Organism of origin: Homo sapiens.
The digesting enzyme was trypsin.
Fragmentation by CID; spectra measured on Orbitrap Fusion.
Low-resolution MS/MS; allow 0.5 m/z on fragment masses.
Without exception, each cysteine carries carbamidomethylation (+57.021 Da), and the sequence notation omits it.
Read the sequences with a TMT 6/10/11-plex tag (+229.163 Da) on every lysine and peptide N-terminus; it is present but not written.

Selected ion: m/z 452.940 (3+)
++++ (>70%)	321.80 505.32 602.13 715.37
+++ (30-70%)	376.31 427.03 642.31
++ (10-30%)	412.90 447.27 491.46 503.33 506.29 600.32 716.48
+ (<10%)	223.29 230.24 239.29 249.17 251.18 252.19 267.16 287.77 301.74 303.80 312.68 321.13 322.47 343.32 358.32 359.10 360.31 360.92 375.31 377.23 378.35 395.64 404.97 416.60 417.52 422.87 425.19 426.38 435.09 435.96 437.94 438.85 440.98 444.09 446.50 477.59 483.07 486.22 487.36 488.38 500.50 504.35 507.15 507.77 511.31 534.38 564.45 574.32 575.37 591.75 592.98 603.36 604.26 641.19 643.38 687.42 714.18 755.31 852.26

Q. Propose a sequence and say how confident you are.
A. LCVLHEK
Assignment confidence: highly likely, 90%

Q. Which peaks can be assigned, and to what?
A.
ion	m/z
y3^2	321.80
y1	376.31
y1 isotope	377.23
y4^2	378.35
b5^2	427.03
precursor-H2O^3	447.27
y2-H2O	487.36
y2-H2O isotope	488.38
b6^2	491.46
b2	503.33
b2 isotope	504.35
y2	505.32
y2 isotope	506.29
a3	574.32
b3	602.13
y3	642.31
y3 isotope	643.38
b4	715.37
b4 isotope	716.48
y4	755.31